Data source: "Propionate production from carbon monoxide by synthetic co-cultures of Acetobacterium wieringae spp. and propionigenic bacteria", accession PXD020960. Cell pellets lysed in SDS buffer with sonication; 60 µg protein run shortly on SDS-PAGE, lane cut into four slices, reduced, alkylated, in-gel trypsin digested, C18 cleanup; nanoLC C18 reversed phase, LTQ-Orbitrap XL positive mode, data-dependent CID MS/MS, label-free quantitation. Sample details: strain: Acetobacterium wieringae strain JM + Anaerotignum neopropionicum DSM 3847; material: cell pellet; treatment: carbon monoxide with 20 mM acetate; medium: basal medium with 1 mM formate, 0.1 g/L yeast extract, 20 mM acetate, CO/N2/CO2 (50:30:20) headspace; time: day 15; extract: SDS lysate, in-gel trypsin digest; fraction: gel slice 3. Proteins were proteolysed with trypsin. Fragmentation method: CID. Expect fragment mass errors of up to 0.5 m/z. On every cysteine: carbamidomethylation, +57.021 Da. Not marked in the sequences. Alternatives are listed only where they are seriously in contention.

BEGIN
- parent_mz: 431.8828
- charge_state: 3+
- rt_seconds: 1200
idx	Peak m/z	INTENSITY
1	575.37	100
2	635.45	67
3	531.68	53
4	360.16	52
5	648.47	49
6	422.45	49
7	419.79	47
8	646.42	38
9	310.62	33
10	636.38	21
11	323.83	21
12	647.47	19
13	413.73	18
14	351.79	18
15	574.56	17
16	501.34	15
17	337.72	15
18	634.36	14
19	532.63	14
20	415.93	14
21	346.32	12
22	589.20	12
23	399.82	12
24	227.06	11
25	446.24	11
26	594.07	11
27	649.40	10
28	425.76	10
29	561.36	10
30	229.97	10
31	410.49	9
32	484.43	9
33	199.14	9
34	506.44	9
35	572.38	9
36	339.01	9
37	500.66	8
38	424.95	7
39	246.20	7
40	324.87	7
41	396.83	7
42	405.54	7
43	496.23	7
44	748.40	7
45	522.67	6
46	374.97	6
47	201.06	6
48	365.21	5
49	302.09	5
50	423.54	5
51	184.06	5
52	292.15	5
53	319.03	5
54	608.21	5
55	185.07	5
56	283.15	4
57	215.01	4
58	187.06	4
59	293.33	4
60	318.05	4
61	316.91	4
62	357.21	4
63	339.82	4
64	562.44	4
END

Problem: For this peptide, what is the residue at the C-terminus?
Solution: K, that is, lysine.

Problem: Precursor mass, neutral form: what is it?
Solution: Neutral mass: 1292.627 Da; formula: (m/z − 1.00728) × 3.

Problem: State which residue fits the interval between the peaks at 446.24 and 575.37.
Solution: The residue matching the gap of 129.13 is glutamate (E), residue mass 129.04.

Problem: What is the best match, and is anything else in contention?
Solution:
1) KEENFAEEVAK | 98%

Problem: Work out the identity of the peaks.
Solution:
446.24,y4
575.37,y5
646.42,y6
323.83,y6^2
501.34,b4
648.47,b5
360.16,b6^2
424.95,b7^2
415.93,b7-H2O^2
574.56,b10^2 or y10-H2O^2
647.47,y6 iso1
649.40,b5 iso1

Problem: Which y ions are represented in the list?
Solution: y4, y5 and y6.

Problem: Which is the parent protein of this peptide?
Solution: Elongation factor Ts (tsf, A0A1F2PDM2, Acetobacterium wieringae), residues 200 to 210.

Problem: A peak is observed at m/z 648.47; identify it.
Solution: The annotation at m/z 648.47 is b5, which stands for the first 5 residues (KEENF), charge 1+.